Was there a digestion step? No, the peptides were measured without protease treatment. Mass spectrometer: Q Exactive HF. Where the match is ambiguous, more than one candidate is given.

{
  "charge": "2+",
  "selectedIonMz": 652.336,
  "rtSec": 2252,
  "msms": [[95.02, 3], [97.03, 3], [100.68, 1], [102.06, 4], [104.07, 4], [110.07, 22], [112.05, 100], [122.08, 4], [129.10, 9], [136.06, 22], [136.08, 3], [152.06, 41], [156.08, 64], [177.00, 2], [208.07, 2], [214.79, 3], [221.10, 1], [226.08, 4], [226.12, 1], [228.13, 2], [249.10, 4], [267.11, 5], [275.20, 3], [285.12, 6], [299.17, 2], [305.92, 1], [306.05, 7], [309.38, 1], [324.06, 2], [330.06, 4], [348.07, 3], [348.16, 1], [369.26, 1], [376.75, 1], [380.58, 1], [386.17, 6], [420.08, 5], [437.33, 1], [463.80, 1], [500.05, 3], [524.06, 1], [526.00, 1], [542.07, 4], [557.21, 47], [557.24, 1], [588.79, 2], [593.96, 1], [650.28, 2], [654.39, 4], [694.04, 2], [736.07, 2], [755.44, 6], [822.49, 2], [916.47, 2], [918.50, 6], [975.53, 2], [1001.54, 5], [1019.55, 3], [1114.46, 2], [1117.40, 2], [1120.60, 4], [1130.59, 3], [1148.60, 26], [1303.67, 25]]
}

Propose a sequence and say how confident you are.
#1 VIRDAVTYTEH | 99%

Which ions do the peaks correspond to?
102.06 imm. E, 110.07 imm. H, 136.08 imm. Y, 156.08 y1, 267.11 y2-18, 285.12 y2, 369.26 b3, 386.17 y3, 650.28 y5, 654.39 b6, 755.44 b7, 918.50 b8, 1001.54 b9-18, 1019.55 b9, 1120.60 a10, 1130.59 b10-18, 1148.60 b10, 1303.67 parent

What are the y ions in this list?
y1, y2, y3 and y5.